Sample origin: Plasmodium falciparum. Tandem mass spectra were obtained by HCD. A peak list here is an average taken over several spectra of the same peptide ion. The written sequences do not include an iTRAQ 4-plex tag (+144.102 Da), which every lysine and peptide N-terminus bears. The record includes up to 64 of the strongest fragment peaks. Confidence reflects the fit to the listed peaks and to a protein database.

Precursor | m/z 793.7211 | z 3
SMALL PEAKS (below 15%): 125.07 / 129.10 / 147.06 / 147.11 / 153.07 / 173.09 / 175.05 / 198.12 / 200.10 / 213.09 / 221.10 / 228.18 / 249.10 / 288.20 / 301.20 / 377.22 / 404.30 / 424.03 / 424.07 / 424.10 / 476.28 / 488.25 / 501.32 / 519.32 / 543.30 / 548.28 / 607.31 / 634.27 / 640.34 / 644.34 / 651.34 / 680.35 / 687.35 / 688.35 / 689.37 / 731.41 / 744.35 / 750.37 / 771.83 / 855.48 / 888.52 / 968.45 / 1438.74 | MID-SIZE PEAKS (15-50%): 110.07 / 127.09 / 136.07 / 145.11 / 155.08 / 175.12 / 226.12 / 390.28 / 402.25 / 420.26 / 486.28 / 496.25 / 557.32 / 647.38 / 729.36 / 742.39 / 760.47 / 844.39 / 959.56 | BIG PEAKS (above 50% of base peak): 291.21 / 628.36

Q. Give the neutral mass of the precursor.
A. Neutral mass = 3 × (m/z − 1.00728) = 2378.141 Da.

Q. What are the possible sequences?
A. NNIGADDIEQM[Oxidation]YLNAHEK
Certainty: confident

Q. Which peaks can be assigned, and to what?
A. {"291.21": "y1", "420.26": "y2", "557.32": "y3", "628.36": "y4", "742.39": "y5", "855.48": "y6", "486.28": "b3", "543.30": "b4", "729.36": "b6", "844.39": "b7", "402.25": "y2-H2O", "110.07": "imm H", "136.07": "imm Y", "145.11": "whole tag"}

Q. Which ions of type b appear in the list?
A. b3, b4, b6 and b7.